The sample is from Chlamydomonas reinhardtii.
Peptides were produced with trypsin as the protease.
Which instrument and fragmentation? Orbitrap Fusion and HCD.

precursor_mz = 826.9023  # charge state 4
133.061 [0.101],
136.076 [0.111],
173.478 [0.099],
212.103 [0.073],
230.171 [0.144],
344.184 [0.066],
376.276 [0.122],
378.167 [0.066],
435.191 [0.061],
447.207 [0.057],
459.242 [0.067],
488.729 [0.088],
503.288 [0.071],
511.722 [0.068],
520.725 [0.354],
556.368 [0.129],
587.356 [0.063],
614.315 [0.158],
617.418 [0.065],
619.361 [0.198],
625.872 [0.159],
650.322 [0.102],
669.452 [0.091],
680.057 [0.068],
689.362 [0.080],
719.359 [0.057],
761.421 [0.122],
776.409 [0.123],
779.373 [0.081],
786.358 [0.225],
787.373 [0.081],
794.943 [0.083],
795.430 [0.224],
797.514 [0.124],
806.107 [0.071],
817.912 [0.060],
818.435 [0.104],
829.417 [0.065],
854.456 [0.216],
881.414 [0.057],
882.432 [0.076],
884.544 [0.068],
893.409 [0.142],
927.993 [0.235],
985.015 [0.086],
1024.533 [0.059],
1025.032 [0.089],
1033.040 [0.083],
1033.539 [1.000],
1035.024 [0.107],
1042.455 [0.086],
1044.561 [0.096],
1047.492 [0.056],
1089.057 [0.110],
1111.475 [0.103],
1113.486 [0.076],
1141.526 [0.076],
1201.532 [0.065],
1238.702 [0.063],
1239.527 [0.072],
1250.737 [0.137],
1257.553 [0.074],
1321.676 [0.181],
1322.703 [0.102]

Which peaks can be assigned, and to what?
m/z 376.276: y(1)
m/z 617.418: y(3)
m/z 761.421: y(8)(2+)
m/z 854.456: y(10)(2+)
m/z 927.993: y(11)(2+)
m/z 985.015: y(12)(2+)
m/z 1033.539: y(13)(2+)
m/z 689.362: y(13)(3+)
m/z 503.288: b(2)
m/z 650.322: b(3)
m/z 779.373: b(4)
m/z 893.409: b(5)
m/z 1111.475: b(7)
m/z 1239.527: b(8)
m/z 1024.533: y(13)-18(2+)
m/z 1025.032: y(13)-17(2+)
m/z 1089.057: y(14)-17(2+)
m/z 230.171: whole tag

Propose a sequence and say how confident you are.
[+229.1629]-C[+57.0215]LM[+15.9949]ENM[+15.9949]AQPNFGEEC[+57.0215]K[+229.1629]EELQK[+229.1629]
Certainty: almost certain, 99%